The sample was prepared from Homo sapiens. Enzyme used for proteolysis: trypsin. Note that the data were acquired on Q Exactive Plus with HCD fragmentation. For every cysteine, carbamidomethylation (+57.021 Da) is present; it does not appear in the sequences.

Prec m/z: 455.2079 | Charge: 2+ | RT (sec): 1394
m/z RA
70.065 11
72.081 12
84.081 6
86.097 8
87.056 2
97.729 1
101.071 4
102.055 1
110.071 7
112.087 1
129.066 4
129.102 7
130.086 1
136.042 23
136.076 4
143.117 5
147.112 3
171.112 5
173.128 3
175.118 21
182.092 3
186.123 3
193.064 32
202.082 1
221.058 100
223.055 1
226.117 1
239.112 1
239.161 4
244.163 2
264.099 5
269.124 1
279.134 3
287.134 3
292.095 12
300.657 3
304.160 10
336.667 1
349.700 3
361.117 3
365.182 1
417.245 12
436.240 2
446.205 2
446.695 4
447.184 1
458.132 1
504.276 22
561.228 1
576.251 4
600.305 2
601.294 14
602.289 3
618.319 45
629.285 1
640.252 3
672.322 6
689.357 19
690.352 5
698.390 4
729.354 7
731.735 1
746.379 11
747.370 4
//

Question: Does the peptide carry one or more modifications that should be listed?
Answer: Yes, it is modified: dioxidation on M1.

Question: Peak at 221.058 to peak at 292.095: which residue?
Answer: A residue mass of 71.037, that of alanine (A), matches the observed gap of 71.037.

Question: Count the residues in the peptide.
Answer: It has 8 residues.

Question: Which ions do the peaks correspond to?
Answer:
y1 +R: 175.118
y2 +E: 304.160
y3 +L: 417.245
y4 +S: 504.276
y5 +N: 618.319
y6 +A: 689.357
y7 +G: 746.379
b2 +M[Dioxidation]G: 221.058
b3 +A: 292.095
y2-NH3: 287.134
y5-H2O: 600.305
y5-NH3: 601.294
y5-H2O++: 300.657
y6-NH3++: 336.667
y7-NH3: 729.354
y7-NH3++: 365.182
a1: 136.042
a2: 193.064
a3: 264.099
prec-H2O++: 446.205
prec-NH3++: 446.695
int(GA-CO): 101.071
int(GA): 129.066
int(NS): 202.082
imm(L/I): 86.097
imm(N): 87.056
imm(E): 102.055
imm(R-NH3): 112.087

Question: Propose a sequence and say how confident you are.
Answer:
- M[Dioxidation]GANSLER | probable